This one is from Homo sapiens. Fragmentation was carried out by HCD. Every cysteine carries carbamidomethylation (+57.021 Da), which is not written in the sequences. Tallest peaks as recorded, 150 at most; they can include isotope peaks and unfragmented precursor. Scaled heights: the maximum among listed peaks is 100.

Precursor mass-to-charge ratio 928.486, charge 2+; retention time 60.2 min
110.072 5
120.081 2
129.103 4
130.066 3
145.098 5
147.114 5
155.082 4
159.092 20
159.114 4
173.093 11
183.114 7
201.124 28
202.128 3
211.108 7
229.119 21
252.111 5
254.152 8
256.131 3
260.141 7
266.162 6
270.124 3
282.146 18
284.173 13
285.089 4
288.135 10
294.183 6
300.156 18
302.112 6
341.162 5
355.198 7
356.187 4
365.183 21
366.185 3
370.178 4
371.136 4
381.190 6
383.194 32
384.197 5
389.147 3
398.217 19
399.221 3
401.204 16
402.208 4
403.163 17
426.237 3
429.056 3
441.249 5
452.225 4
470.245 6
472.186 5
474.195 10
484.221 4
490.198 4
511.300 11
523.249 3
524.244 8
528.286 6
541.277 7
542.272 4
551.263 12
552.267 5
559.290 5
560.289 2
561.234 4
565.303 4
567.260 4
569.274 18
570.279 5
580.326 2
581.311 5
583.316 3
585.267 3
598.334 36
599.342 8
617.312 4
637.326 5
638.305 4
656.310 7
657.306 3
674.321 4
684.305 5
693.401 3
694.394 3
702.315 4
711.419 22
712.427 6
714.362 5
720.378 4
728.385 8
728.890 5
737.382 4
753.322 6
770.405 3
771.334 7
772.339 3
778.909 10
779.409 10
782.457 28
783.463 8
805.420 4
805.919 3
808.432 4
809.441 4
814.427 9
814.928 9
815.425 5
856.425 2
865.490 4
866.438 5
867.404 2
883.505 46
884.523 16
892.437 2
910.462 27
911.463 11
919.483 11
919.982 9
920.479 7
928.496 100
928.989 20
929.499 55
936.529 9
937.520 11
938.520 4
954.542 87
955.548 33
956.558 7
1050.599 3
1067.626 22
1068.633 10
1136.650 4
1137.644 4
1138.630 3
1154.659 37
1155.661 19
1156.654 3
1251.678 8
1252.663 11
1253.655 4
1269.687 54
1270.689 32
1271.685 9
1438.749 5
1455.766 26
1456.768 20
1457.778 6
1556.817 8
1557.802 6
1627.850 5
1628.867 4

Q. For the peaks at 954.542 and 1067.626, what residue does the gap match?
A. A residue mass of 113.084, that of leucine or isoleucine (L/I), matches the observed gap of 113.084.

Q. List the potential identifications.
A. EVATWDSIATALSLNHK, probability 99%

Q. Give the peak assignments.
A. imm(H) (110.072), y1-H2O (129.103), internal AT-CO (145.098), y1 (147.114), internal AT-H2O (155.082), imm(W) (159.092), internal AT (173.093), a2 (201.124), a2 isotope (202.128), b2-H2O (211.108), b2 (229.119), internal NH (252.111), internal TW-CO (260.141), y2-H2O (266.162), internal TW-H2O (270.124), b3-H2O (282.146), y2 (284.173), internal TW (288.135), b3 (300.156), internal WD (302.112), internal WDS-H2O (371.136), y3-NH3 (381.190), b4-H2O (383.194), b4-H2O isotope (384.197), internal WDS (389.147), y3 (398.217), y3 isotope (399.221), b4 (401.204), b4 isotope (402.208), internal TWD (403.163), internal SLNH (452.225), internal TWDS (490.198), y4 (511.300), b5-H2O (569.274), b5-H2O isotope (570.279), y5-H2O (580.326), y5-NH3 (581.311), y5 (598.334), y5 isotope (599.342), a6 (674.321), b6-H2O (684.305), y6-H2O (693.401), y6-NH3 (694.394), b6 (702.315), y6 (711.419), y6 isotope (712.427), y13^2+ (728.385), y13^2+ isotope (728.890), y14-NH3^2+ (770.405), b7-H2O (771.334), b7-H2O isotope (772.339), y14^2+ (778.909), y14^2+ isotope (779.409), y7 (782.457), y7 isotope (783.463), y15-H2O^2+ (805.420), y15-H2O^2+ isotope (805.919), y15^2+ (814.427), y15^2+ isotope (814.928), y15^2+ 2nd isotope (815.425), y8-H2O (865.490), y8 (883.505), precursor-H2O^2+ (919.483), precursor-H2O^2+ isotope (919.982), precursor-H2O^2+ 2nd isotope (920.479), y9-H2O (936.529), y9-NH3 (937.520), y9-NH3 isotope (938.520), y9 (954.542), y9 isotope (955.548), y9 2nd isotope (956.558), y10-NH3 (1050.599), y10 (1067.626), y10 isotope (1068.633), y11-H2O (1136.650), y11-H2O isotope (1137.644), y11 (1154.659), y11 isotope (1155.661), y11 2nd isotope (1156.654), y12-H2O (1251.678), y12-NH3 (1252.663), y12 (1269.687), y12 isotope (1270.689), y12 2nd isotope (1271.685), y13-NH3 (1438.749), y13 (1455.766), y13 isotope (1456.768), y13 2nd isotope (1457.778), y14 (1556.817), y15 (1627.850), y15 isotope (1628.867)

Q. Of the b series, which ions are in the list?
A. b2, b3, b4 and b6.

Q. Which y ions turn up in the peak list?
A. y1, y2, y3, y4, y5, y6, y7, y8, y9, y10, y11, y12, y13, y14 and y15.

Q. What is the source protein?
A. Glutamyl aminopeptidase (ENPEP, Q07075), residues 632 to 648.